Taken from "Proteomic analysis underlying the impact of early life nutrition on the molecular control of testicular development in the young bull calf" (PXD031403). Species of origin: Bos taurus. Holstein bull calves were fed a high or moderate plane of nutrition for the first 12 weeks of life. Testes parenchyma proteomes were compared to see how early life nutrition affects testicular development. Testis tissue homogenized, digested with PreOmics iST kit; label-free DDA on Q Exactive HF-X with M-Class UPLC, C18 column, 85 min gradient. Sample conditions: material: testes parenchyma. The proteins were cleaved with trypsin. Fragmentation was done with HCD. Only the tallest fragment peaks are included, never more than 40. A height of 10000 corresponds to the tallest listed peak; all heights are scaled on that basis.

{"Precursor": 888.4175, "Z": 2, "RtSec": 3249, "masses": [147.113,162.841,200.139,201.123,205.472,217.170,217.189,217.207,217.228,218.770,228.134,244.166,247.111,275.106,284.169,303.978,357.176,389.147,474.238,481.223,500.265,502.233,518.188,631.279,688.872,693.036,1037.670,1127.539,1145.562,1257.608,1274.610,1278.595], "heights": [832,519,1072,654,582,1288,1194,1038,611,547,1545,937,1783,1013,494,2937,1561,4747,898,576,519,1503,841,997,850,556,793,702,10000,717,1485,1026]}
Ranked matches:
- C[+57.0215]IN[+0.9840]LEPDNATTYVHK (65%)
Observed mass: 1774.820 Da
Identified fragments:
mz,ion
147.11,y(1) +K
284.17,y(2) +H
1145.56,y(10)
1274.61,y(11) +E
389.15,b(3) +C[+57.0215]IN[+0.9840]
502.23,b(4) +L
631.28,b(5) +E
1127.54,y(10)-H2O
474.24,a(4)